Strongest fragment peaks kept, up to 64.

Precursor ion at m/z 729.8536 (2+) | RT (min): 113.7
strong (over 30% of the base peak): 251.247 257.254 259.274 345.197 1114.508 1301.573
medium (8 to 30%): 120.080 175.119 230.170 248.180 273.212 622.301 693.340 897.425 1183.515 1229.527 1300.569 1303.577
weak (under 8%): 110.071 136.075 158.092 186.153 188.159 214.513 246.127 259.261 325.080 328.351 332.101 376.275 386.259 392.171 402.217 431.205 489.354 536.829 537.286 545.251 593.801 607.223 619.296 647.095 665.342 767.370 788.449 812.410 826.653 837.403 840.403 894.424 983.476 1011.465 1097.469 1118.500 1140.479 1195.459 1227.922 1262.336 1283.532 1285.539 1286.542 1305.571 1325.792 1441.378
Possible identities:
  (+229.16)-N(+0.98)GYGAFGNC(+57.02)LR | 99%
Molecular formula: C60[13C]4H96N17[15N]O19S
Monoisotopic mass: 1457.6924 Da
Error: +0.1 ppm
Matched intensity: 48%
Cleavages seen: 9 of 10
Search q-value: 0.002
Precursor neutral mass: 1457.693 Da
Residues the ladder does not order: C9-L10
Fragment ions:
175.119  y_1
619.296  y_5
837.403  y_7
894.424  y_8
1114.508  y_10
345.197  b_1
402.217  b_2
622.301  b_4
693.340  b_5
840.403  b_6
897.425  b_7
1011.465  b_8
158.092  y_1-NH3
431.205  y_3-NH3
545.251  y_4-NH3
1097.469  y_10-NH3
537.286  a_3
665.342  a_5
812.410  a_6
983.476  a_8
332.101  int GNC(+57.02)
120.080  immonium F
136.075  immonium Y
230.170  tag ion

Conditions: The biological material was derived from Mytilus galloprovincialis. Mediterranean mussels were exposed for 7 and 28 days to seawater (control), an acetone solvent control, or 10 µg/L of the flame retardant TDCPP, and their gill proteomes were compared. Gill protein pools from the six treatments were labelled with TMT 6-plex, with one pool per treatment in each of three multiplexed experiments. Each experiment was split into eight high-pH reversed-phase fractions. Sample details: run type: fraction series; material: gills; mixed conditions: control, solvent control (acetone) and TDCPP 10 µg/L at 7 and 28 days; extract: high pH reversed-phase peptide fraction; fraction: fraction 4. Digestion enzyme: trypsin. Source instrument: LTQ Orbitrap Elite.